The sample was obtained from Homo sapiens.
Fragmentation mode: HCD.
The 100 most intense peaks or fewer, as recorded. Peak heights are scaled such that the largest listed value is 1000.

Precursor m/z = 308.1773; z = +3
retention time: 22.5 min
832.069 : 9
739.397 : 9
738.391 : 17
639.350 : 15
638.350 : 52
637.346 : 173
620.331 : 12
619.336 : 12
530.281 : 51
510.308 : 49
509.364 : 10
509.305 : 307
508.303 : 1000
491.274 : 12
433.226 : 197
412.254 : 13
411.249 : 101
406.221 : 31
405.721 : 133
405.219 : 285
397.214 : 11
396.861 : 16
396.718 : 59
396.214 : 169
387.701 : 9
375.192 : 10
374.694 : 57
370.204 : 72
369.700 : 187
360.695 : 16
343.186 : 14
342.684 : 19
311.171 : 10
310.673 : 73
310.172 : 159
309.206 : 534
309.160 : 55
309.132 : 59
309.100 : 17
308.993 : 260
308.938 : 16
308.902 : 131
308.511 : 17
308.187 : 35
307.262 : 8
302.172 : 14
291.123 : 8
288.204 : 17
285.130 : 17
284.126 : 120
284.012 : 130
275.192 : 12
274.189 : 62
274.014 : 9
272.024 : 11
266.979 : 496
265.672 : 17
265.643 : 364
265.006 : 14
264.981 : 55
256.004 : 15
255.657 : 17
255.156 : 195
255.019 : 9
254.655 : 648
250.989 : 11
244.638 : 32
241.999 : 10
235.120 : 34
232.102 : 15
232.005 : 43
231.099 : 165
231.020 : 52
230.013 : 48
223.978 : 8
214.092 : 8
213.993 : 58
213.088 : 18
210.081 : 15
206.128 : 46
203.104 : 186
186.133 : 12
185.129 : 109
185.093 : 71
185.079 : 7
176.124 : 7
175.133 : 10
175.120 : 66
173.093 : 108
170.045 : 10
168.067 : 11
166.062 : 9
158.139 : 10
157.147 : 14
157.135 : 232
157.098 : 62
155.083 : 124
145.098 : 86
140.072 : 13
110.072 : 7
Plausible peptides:
1. LATEPHVR, probability 0.99
Modified residues: none
Calculated mass: 921.5032 Da
Share of listed intensity explained: 61%
Cleavages seen: 7 of 7
From protein: Aspartyl aminopeptidase (DNPEP, Q9ULA0)
Protein positions: 296-303
Species: Homo sapiens
Observed mass: 921.510 Da
Interpreted peaks:
508.303,y4
254.655,y4(2+)
509.305,y4+i
405.219,y7(2+)
157.135,a2
255.156,y4(2+)+i
369.700,y6(2+)
203.104,internal TE-CO
637.346,y5
396.214,y7-H2O(2+)
231.099,internal TE
310.172,y5-H2O(2+)
405.721,y7(2+)+i
155.083,internal AT-H2O
185.129,b2
173.093,internal AT
411.249,y3
145.098,internal AT-CO
310.673,y5-H2O(2+)+i
370.204,y6(2+)+i
175.120,y1
274.189,y2
396.718,y7-H2O(2+)+i
638.350,y5+i
510.308,y4+2i
206.128,y3(2+)
235.120,internal PH
406.221,y7(2+)+2i
213.088,internal TE-H2O
255.657,y4(2+)+2i
738.391,y6
360.695,y6-H2O(2+)
639.350,y5+2i
232.102,internal TE+i
302.172,precursor-H2O(3+)
412.254,y3+i
275.192,y2+i
491.274,y4-NH3
186.133,b2+i
619.336,y5-H2O
158.139,a2+i
311.171,y5-H2O(2+)+2i
739.397,y6+i
176.124,y1+i
110.072,immonium H